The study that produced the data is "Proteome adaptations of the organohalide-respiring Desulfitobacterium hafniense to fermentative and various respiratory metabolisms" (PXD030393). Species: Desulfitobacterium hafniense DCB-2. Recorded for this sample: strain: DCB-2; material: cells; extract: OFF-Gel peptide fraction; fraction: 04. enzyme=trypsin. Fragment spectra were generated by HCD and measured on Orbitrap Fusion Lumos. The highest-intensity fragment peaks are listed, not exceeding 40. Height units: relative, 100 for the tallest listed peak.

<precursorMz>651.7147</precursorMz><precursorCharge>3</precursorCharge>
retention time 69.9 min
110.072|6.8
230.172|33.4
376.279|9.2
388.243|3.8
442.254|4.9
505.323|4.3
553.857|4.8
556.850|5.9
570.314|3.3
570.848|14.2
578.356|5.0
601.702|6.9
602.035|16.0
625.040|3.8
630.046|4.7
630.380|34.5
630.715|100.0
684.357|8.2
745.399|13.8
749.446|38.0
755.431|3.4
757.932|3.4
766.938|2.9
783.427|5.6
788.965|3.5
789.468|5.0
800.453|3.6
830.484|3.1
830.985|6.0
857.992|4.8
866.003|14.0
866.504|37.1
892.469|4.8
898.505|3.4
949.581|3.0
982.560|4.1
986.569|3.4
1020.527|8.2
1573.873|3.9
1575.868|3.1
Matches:
- (tmt)-M(ox)EQNVK(tmt)PFEK(tmt) (confidence 0.90)
Modifications: a TMT 6/10/11-plex tag on the N-terminus, oxidation on M1, a TMT 6/10/11-plex tag on K6 and a TMT 6/10/11-plex tag on K10 | Monoisotopic mass: 1952.1010 Da | Precursor error: +10.9 ppm | Protein: Uncharacterized protein (Dhaf_0837, B8FX14) | Species: Desulfitobacterium hafniense | Precursor neutral mass: 1952.122 Da
Marked peaks: whole tag 230.172; y1 376.279; b2-CH4SO 442.254; y2 505.323; y5^2 553.857; b3-CH4SO 570.314; precursor-CH4SO^3 630.380; b4-CH4SO 684.357; y4 749.446; b5-CH4SO 783.427; y9^2 788.965; y9^2+i 789.468